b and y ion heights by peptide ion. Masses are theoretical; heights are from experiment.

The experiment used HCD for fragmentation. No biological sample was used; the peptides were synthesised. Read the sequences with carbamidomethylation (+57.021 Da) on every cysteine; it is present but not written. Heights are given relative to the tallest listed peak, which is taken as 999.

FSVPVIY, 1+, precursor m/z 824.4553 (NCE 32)
182.081 50 y1
235.108 90 b2
295.165 999 y2
334.176 30 b3
431.229 210 b4
491.286 799 y4
530.297 40 b5
590.355 50 y5

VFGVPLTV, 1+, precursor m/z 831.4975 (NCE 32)
219.134 310 y2
247.144 240 b2
304.166 639 b3
332.218 60 y3
403.234 60 b4
429.271 999 y4
500.287 20 b5
528.339 20 y5
613.371 20 b6

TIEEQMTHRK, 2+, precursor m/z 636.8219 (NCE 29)
215.139 475 b2
303.214 75 y2
344.182 125 b3
400.713 50 y6²⁺
440.273 125 y3
465.235 175 y7²⁺
473.224 50 b4
529.756 649 y8²⁺
541.320 225 y4
563.769 75 b9²⁺
586.298 175 y9²⁺
672.361 275 y5
800.420 325 y6
929.462 325 y7
1058.505 999 y8
1126.531 50 b9

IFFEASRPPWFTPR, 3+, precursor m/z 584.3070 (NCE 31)
175.119 20 y1
261.160 140 b2
272.172 20 y2
408.228 10 b3
450.740 30 y7²⁺
520.288 10 y4
528.791 10 y8²⁺
572.307 70 y9²⁺
607.825 330 y10²⁺
672.346 350 y11²⁺
745.881 999 y12²⁺
819.415 250 y13²⁺
900.473 90 y7

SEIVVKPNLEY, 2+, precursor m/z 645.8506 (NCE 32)
182.081 290 y1
217.082 999 b2
311.124 20 y2
330.166 539 b3
424.208 10 y3
429.234 240 b4
481.271 40 y8²⁺
528.303 70 b5
635.304 470 y5
753.451 10 b7
763.398 280 y6
862.467 310 y7
867.493 60 b8
961.535 270 y8
980.578 50 b9
1074.619 90 y9
1109.620 20 b10

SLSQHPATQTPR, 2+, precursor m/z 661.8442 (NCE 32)
175.119 10 y1
201.123 90 b2
272.172 40 y2
288.155 10 b3
373.219 20 y3
385.711 30 y7²⁺
416.214 20 b4
454.241 150 y8²⁺
553.273 170 b5
561.786 130 y10²⁺
602.326 40 y5
618.328 10 y11²⁺
673.363 50 y6
770.416 999 y7
907.474 160 y8
1035.533 10 y9
1122.565 40 y10

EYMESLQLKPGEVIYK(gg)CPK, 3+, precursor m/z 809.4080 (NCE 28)
147.113 20 y1
244.166 50 y2
293.113 160 b2
404.196 70 y3
405.202 20 y5²⁺
424.154 20 b3
461.744 20 y6²⁺
511.279 20 y7²⁺
553.196 20 b4
646.334 90 y4
652.837 130 y10²⁺
703.337 20 b12²⁺
716.884 110 y11²⁺
752.871 20 b13²⁺
773.427 80 y12²⁺
809.397 999 y5
837.456 100 y13²⁺
893.998 110 y14²⁺
922.482 130 y6
937.514 240 y15²⁺
1002.035 230 y16²⁺
1021.550 40 y7
1067.555 230 y17²⁺
1140.556 40 b18²⁺
1207.614 30 y9
1304.667 290 y10
1432.762 30 y11

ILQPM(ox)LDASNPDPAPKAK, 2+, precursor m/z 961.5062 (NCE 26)
227.175 79 b2
355.234 143 b3
443.298 111 y4
611.388 412 y6
712.406 16 b6
784.393 999 y15²⁺
823.467 111 y8
827.433 16 b7
848.422 111 y16²⁺
898.470 16 b8
904.964 32 y17²⁺
937.510 32 y9
1024.542 48 y10
1095.579 79 y11
1099.545 32 b10
1210.606 79 y12
1311.625 63 b12
1323.690 48 y13
1479.715 16 b14
1567.778 301 y15